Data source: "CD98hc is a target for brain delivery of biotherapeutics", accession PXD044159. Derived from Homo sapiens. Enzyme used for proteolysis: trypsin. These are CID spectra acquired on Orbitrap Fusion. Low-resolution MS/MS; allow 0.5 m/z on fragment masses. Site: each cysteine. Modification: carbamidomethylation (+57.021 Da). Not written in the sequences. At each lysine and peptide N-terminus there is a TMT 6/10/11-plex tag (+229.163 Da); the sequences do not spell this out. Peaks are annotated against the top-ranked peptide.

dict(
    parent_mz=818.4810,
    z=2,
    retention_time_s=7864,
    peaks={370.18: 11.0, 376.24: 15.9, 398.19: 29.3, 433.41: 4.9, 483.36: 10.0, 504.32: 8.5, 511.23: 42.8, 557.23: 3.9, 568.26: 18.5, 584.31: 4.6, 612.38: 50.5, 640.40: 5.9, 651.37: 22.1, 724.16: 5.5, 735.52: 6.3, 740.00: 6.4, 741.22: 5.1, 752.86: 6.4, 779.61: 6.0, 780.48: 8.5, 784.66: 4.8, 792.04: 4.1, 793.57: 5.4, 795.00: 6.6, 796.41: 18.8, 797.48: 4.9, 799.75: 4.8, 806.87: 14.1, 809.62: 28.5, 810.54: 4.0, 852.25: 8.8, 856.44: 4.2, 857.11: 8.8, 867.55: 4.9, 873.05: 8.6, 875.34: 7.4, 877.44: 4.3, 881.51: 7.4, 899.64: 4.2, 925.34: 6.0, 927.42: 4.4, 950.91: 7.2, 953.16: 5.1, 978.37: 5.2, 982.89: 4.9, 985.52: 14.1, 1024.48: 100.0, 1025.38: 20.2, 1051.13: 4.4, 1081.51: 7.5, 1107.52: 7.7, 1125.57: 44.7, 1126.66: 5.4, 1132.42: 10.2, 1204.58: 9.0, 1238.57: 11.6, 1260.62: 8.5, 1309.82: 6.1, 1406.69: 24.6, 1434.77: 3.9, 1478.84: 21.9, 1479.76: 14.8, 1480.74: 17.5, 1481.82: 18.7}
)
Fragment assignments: 376.24: y1, 504.32: y2, 651.37: y3, 780.48: y4, 927.42: y5, 1024.48: y6, 1125.57: y7, 1238.57: y8, 1309.82: y9, 398.19: b2, 511.23: b3, 612.38: b4, 856.44: b6, 985.52: b7, 1260.62: b9, 1107.52: y7-H2O, 370.18: a2, 483.36: a3, 584.31: a4, 809.62: prec-H2O^2+, 1025.38: y6 isotope, 1126.66: y7 isotope
Top hit: PALTPFEFQK
Match confidence: 99%
Close rivals: none found
Molecular formula: C73[13C]8H124N14[15N]2O19; Precursor error: +2.2 ppm; Explained intensity: 57%; Backbone bonds with an ion: 9 of 9; Protein match: Laminin subunit gamma-1 (LAMC1, P11047); Position in protein: 637-646; Species: Homo sapiens; Neutral mass: 1634.947 Da